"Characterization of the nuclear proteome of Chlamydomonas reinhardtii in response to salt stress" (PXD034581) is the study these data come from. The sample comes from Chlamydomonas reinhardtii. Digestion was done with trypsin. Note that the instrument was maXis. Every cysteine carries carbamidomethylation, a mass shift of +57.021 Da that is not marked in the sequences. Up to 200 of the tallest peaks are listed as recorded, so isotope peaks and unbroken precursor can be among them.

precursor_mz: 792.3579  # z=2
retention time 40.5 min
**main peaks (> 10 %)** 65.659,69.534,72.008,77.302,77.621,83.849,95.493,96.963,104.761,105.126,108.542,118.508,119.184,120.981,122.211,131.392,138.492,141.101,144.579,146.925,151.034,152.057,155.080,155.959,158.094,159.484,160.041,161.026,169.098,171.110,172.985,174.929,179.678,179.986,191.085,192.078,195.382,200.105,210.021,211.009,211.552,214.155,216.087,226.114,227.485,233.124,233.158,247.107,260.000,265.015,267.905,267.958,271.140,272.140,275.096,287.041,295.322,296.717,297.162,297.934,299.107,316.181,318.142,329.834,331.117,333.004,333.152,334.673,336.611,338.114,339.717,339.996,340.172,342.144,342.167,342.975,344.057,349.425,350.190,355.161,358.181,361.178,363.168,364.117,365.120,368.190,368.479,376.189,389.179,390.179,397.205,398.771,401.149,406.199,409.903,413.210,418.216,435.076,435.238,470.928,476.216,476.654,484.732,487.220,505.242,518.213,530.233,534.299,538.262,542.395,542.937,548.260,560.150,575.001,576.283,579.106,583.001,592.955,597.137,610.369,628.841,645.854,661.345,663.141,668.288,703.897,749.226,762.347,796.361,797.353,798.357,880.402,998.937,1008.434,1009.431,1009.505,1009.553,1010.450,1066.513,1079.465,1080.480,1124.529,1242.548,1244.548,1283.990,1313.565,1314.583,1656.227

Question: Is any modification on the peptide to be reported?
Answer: No modification to report.

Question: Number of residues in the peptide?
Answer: The peptide has 17 residues.

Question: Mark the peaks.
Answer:
376.189	y4
668.288	y6
796.361	y8
1008.434	y10
1242.548	y12
1313.565	y13
200.105	b3
271.140	b4
505.242	b6
576.283	b7
1079.465	b12
158.094	y1-NH3
358.181	y4-H2O
487.220	y5-H2O
355.161	internal-APDA
1009.431	y10 M+1

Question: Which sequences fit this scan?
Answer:
1. GAAAAYAPDAGYEGSGR	0.99

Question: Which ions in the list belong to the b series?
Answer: b3, b4, b6, b7 and b12.